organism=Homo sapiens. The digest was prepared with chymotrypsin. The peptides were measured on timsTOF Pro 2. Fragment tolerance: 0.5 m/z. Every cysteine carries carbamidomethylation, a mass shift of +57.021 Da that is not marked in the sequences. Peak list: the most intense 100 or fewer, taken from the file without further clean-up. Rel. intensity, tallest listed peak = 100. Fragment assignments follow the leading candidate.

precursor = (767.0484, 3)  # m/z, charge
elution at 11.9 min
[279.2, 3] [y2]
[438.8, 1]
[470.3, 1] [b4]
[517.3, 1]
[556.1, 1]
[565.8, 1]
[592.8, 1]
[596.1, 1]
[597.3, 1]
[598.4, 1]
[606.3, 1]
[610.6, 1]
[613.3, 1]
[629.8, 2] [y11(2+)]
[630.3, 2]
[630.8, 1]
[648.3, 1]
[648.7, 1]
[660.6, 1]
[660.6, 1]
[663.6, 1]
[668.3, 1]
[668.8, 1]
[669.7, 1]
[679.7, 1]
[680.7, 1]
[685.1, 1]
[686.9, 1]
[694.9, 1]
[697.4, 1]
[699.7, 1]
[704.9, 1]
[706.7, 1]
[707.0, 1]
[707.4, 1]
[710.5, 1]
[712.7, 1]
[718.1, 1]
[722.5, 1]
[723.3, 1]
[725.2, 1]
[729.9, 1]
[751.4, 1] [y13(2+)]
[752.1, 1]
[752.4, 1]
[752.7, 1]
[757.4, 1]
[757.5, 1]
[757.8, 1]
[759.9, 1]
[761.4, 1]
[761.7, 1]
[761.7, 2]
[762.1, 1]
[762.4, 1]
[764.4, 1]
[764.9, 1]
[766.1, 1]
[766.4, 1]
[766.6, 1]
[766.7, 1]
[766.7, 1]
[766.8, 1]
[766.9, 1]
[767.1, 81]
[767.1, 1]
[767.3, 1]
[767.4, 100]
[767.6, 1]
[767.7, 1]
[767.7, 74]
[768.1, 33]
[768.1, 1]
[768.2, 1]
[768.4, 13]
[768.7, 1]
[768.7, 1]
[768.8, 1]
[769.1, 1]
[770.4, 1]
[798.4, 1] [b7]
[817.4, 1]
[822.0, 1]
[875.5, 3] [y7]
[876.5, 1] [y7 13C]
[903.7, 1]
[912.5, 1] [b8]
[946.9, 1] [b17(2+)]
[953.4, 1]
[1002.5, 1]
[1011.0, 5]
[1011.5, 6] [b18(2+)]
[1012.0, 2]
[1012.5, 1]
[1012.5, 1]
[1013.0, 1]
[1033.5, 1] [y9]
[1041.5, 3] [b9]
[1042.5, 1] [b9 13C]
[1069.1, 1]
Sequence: EALRQAENEPQSAPKENKPY (0.99)
Calculated mass: 2298.1240 Da | Precursor mass error: -0.3 ppm | Explained intensity: 6% | Bonds covered: 8 of 19 | Stretches of unproven order: E1-R4, Q5-E7, P10-Q11, S12-A13, P14-N17, P19-Y20